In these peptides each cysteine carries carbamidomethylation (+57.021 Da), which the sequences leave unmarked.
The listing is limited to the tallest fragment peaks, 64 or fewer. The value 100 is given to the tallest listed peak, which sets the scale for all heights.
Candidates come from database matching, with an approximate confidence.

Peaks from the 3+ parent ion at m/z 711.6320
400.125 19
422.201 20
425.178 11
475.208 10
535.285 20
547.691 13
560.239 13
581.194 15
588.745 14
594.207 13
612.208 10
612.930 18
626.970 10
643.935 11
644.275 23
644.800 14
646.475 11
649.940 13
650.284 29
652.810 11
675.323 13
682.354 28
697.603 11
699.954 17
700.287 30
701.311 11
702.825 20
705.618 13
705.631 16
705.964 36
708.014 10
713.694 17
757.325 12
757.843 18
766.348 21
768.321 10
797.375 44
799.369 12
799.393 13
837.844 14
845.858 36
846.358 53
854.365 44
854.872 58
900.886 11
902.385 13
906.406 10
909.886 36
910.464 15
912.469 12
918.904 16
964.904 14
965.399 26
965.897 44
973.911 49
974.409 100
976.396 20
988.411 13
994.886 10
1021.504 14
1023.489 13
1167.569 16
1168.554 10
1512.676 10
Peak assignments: 400.125 int. E(-h2o)QC | 422.201 y4+ | 535.285 y5+ | 547.691 b9++ | 612.208 b10++ | 652.810 y11++ | 682.354 y6+ | 701.311 y12-H2O++ | 705.631 precursor-H2O+++ | 705.964 precursor-H2O+++ isotope | 797.375 y7+ | 845.858 y14-NH3++ | 846.358 y14-NH3++ isotope | 854.365 y14++ | 854.872 y14++ isotope | 909.886 y15-NH3++ | 910.464 y8+ | 964.904 y16-H2O++ | 965.399 y16-NH3++ | 965.897 y16-NH3++ isotope | 973.911 y16++ | 974.409 y16++ isotope | 1167.569 y10+
Proposed peptide: GEE(-h2o)QCQDHQELDFISGMK - 75% or GEEQCQD(-h2o)HQELDFISGMK - 10%
The site of the modification is ambiguous.
Precursor neutral mass: 2131.874 Da

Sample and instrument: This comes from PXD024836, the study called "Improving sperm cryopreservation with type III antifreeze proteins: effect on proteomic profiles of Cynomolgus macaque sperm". Experimental condition: organism: Macaca fascicularis; material: sperm. The proteins underwent trypsin digestion. The experiment used timsTOF Pro as its mass spectrometer.